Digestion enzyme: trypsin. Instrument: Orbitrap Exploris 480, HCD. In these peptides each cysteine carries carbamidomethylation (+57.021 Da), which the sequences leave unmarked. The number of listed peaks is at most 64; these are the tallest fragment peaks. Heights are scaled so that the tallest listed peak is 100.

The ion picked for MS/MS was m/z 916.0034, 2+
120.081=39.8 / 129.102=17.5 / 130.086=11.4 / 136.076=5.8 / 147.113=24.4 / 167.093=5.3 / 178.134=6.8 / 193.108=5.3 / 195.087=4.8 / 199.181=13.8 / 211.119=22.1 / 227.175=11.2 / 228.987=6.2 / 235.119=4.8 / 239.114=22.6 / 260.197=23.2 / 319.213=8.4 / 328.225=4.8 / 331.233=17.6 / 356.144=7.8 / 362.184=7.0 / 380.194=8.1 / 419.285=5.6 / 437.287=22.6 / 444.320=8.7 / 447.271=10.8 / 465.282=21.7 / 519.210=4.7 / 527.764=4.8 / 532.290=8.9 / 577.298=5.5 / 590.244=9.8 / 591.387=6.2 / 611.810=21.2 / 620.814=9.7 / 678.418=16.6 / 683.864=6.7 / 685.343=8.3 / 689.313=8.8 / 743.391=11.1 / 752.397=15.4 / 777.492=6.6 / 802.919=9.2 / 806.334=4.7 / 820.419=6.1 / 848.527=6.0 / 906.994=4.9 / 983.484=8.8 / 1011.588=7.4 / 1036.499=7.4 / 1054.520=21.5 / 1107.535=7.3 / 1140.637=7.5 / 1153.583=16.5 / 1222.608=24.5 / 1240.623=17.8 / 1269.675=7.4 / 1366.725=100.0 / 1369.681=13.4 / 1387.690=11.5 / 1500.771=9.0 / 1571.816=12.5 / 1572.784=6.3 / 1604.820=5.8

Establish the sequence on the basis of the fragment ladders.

With a charge of 2+, the precursor at m/z 916.0034 amounts to 1829.992 Da as a neutral molecule.

y series | from C-terminus | start H2O + H+ (19.018):
y1 147.113: +128.095 = K
y2 260.197: +113.084 = L/I
y3 331.233: +71.036 = A
y4 444.320: +113.087 = L/I
y5 591.387: +147.067 = F
y6 678.418: +87.031 = S
y7 777.492: +99.074 = V
y8 848.527: +71.035 = A
y9 1011.588: +163.061 = Y
y10 1140.637: +129.049 = E
y11 1269.675: +129.038 = E
y12 1366.725: +97.050 = P
y14 1604.820: +238.095 = tentatively H + T, order unknown
What remains between the final y ion and the whole peptide (MH+)? 226.18 = possibly L/I + L/I

Starting from a proton (1.007), the b series reads from the N-terminus:
b2 227.175: +226.168 = possibly L/I + L/I
b3 328.225: +101.050 = T
b4 465.282: +137.057 = H
b(n) 820.419: +355.137 = a gap that this step does not resolve
b(n) 983.484: +163.065 = Y
b(n) 1054.520: +71.036 = A
b(n) 1153.583: +99.063 = V
b(n) 1240.623: +87.040 = S
b(n) 1387.690: +147.067 = F
b(n) 1500.771: +113.081 = L/I
b(n) 1571.816: +71.045 = A
From the final b ion to the whole peptide (MH+ minus water): 241.17 = tentatively K + L/I, order unknown

These singly charged ions give only part of the sequence: (226.168 Da)THPEEYAVSFLALK. Read L as L or I.

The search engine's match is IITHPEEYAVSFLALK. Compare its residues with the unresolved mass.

226.168: II, 226.168 by calculation
The whole peptide comes to 1829.993 Da, against 1829.992 measured.

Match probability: 99%
Peaks accounted for: y12 (1366.725), imm(F) (120.081), b11-H2O (1222.608), y1 (147.113), y2 (260.197), int(TH) (239.114), a4 (437.287), int(TH-CO) (211.119), b4 (465.282), b9 (1054.520), b11-H2O²⁺ (611.810), b11 (1240.623), y3 (331.233), y1-H2O (129.102), y6 (678.418), b10 (1153.583), y13²⁺ (752.397), a2 (199.181), b12-H2O (1369.681), b14 (1571.816), b12 (1387.690), y1-NH3 (130.086), b2 (227.175), y13-H2O²⁺ (743.391), b4-H2O (447.271), int(PEEYA) (590.244), b11²⁺ (620.814), y14²⁺ (802.919), b13 (1500.771), b8 (983.484), int(PEEYAV) (689.313), y4 (444.320), b12-H2O²⁺ (685.343), int(PEE) (356.144), y10 (1140.637), y9 (1011.588), y11 (1269.675), y12²⁺ (683.864), y7 (777.492), y5 (591.387), b7 (820.419), y8 (848.527), imm(Y) (136.076), y14 (1604.820), b10²⁺ (577.298), precursor-H2O²⁺ (906.994), b9²⁺ (527.764), int(HP) (235.119), b3 (328.225), int(PEEY) (519.210)